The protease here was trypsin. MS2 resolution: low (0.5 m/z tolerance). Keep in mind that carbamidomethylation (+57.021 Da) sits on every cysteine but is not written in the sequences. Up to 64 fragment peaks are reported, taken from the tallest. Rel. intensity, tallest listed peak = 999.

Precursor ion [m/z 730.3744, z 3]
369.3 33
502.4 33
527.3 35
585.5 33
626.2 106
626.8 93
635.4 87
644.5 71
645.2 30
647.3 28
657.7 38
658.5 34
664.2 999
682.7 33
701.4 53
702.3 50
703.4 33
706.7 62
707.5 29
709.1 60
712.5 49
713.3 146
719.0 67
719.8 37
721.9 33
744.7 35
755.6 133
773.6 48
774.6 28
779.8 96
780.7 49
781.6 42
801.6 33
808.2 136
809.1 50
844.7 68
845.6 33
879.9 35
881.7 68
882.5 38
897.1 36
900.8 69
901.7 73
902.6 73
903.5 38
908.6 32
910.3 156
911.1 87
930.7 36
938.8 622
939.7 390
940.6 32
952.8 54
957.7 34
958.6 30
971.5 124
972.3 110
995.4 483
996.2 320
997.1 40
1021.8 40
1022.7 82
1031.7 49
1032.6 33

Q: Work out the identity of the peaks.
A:
902.6,y8
1031.7,y9 +E
808.2,y14++
910.3,y16++ +GF
938.8,y17++ +G
626.2,y17+++
995.4,y18++ +L
779.8,b15++
635.4,b12-H2O++
903.5,y8 M+1
1032.6,y9 M+1

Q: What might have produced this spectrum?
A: SLLGGFFGNKHEEAAELLEK, probability 0.99

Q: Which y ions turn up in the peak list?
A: y8, y9, y14, y16, y17 and y18.

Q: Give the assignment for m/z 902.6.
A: m/z 902.6, ion y8, the last 8 residues (EAAELLEK), charge 1+.

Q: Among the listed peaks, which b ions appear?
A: b15.